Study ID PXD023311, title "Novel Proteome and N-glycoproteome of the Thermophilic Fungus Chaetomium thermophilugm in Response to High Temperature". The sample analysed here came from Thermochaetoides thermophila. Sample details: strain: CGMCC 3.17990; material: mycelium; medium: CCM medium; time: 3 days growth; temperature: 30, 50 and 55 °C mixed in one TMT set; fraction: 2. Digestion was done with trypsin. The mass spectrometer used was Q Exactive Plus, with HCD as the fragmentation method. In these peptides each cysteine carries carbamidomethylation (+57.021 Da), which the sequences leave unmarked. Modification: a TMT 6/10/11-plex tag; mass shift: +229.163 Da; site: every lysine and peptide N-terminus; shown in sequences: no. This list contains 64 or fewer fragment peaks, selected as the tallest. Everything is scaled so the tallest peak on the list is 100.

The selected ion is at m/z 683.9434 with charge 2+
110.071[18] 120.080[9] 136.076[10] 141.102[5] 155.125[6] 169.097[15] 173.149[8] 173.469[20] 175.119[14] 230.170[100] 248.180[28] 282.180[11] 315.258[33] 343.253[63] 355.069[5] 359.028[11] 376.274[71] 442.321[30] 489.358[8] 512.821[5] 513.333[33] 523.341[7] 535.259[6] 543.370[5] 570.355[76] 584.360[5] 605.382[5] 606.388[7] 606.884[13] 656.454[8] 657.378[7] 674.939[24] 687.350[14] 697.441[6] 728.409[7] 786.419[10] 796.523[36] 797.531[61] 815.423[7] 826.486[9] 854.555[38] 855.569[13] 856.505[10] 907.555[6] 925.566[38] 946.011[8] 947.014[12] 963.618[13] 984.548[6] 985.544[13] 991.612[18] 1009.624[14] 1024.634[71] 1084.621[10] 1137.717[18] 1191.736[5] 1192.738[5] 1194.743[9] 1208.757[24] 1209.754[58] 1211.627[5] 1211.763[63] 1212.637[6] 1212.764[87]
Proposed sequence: IVELLGHK 0.99
Modifications: only the fixed ones
Formula: C58[13C]8H113N13[15N]2O15
Mass error: -2.0 ppm
Matched intensity: 54%
Bond coverage: 6 of 7
Protein: arginine--tRNA ligase (CTHT_0039930, G0S8Q1)
Position in protein: 417-424
Protein's organism: Chaetomium thermophilum
Precursor neutral mass: 1365.872 Da
Residues the ladder does not order: none
Fragment assignments: whole tag (230.170), y(3) (570.355), y(1) (376.274), y(7) (1024.634), b(1) (343.253), b(5) (797.531), b(6) (854.555), y(6) (925.566), y(5) (796.523), y(2) (513.333), a(1) (315.258), b(2) (442.321), prec-18^2+ (674.939), b(7) (991.612), immonium H (110.071), a(7) (963.618), y(6)-18 (907.555), a(3) (543.370), y(7)^2+ (512.821)